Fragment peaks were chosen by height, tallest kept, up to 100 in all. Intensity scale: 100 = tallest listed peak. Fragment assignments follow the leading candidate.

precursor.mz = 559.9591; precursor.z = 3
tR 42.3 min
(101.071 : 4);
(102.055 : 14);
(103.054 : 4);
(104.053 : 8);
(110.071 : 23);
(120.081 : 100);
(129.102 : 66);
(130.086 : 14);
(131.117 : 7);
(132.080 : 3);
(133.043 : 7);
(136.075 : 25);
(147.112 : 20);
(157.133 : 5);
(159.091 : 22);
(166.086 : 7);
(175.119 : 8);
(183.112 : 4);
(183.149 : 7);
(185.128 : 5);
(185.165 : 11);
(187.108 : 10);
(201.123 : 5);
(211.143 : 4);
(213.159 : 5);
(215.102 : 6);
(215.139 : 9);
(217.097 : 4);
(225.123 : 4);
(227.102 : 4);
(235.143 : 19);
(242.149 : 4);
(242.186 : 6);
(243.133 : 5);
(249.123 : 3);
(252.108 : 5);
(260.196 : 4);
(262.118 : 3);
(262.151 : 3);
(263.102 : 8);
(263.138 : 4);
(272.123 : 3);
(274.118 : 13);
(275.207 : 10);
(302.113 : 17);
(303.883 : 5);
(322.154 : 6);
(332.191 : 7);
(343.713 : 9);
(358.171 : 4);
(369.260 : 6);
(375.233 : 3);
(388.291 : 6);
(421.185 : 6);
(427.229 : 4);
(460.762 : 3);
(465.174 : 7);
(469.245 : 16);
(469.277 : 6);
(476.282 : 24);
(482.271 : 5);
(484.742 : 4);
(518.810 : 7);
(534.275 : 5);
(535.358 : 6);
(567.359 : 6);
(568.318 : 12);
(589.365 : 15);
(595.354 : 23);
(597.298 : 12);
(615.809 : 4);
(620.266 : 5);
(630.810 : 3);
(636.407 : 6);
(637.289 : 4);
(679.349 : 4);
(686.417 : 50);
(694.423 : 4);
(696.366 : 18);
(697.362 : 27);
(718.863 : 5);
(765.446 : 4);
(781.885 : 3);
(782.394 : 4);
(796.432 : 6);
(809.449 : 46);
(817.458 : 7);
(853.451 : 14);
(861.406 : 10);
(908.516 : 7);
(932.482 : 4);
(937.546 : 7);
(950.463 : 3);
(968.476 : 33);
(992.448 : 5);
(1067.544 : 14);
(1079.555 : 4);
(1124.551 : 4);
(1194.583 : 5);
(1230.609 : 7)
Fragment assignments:
- 101.071: imm Q
- 104.053: imm M
- 120.081: imm F
- 175.119: y1
- 225.123: b2-NH3
- 242.149: b2
- 262.151: y2
- 343.713: y6 2+
- 358.171: internal GGKD
- 375.233: y3
- 476.282: y4
- 589.365: y5
- 686.417: y6
- 718.863: y13 2+
- 817.458: y7
- 861.406: b8
- 932.482: y8
- 992.448: b9
- 1079.555: y9
- 1194.583: y10
Putative peptide: LQGGKDFN(deam)MPLTISR
Confidence: very strong
Runners-up: none
Modifications: deamidation on N8; Chemical formula: C73H120N20O23S; Monoisotopic mass: 1676.8556 Da; Share of listed intensity explained: 26%; Backbone bonds with an ion: 11 of 14; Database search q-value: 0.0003

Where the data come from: Species of origin: Homo sapiens. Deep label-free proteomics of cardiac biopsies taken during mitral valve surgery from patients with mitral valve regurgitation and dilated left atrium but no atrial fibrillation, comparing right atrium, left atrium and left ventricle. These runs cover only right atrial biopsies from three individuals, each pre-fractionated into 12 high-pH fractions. Recorded for this sample: material: right atrium biopsy; clinical group: mitral valve regurgitation; fraction: 11. Peptides were produced with trypsin as the protease. Which instrument and fragmentation? Q Exactive and HCD.